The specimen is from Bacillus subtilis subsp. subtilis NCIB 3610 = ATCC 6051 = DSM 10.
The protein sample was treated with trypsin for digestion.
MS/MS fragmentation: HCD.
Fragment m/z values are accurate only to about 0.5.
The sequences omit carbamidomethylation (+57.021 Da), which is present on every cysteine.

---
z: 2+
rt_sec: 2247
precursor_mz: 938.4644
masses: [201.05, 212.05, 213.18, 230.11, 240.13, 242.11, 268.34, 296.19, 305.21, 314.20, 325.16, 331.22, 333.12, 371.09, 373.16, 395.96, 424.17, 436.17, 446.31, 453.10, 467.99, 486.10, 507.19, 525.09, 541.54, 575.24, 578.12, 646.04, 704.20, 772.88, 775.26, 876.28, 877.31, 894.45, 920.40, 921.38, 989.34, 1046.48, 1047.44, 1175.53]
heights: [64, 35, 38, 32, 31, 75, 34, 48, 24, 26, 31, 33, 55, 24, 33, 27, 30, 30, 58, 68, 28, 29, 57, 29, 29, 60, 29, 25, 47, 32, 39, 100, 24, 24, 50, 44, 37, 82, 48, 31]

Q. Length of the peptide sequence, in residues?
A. The peptide has 18 residues.

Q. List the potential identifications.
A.
1) EALQTASEGLTAEELGEK (99%)

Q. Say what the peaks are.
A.
y8 876.28
y10 1046.48
b2 201.05
y5 575.24
y4 446.31
y3 333.12
b3-H2O 296.19
y10 M+1 1047.44
y6 704.20
y7 775.26
y9 989.34
y11 1175.53
b4-H2O 424.17
b5-H2O 525.09
y9-H2O++ 486.10
b3 314.20
y8 M+1 877.31

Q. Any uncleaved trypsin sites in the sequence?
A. No site was missed.